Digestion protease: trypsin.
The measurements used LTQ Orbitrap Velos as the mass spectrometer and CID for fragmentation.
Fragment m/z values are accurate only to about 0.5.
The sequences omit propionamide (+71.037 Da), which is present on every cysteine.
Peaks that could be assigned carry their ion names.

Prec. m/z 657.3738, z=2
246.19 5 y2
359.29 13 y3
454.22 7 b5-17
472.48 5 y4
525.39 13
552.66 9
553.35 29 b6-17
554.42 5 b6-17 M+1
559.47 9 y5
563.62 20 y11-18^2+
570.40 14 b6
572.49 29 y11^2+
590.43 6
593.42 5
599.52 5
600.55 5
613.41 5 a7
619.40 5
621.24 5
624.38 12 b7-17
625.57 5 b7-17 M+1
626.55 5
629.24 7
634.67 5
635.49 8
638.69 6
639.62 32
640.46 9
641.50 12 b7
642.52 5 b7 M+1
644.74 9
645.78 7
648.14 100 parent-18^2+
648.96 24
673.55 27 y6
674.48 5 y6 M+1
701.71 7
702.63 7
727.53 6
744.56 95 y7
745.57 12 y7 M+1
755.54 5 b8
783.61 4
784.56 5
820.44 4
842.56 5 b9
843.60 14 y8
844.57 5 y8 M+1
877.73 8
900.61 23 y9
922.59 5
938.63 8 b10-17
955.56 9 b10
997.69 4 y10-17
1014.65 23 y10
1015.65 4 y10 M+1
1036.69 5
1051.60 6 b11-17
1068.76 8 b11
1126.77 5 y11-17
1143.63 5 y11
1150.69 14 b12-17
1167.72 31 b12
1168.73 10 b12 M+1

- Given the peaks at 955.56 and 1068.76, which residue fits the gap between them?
  Subtraction gives 113.20, which matches the residue mass of leucine or isoleucine (L/I) (113.08).

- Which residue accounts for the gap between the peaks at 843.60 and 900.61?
  The gap is 57.01, which matches glycine (G), residue mass 57.02.

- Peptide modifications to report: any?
  No, there is none to report.

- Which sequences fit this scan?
  * GIENGVANSILVK | confident

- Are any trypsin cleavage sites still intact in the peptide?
  No missed cleavages.

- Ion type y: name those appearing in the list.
  y2, y3, y4, y5, y6, y7, y8, y9, y10 and y11.

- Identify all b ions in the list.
  b6, b7, b8, b9, b10, b11 and b12.

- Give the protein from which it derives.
  Enolase (eno, Q181T5), residues 327 to 339.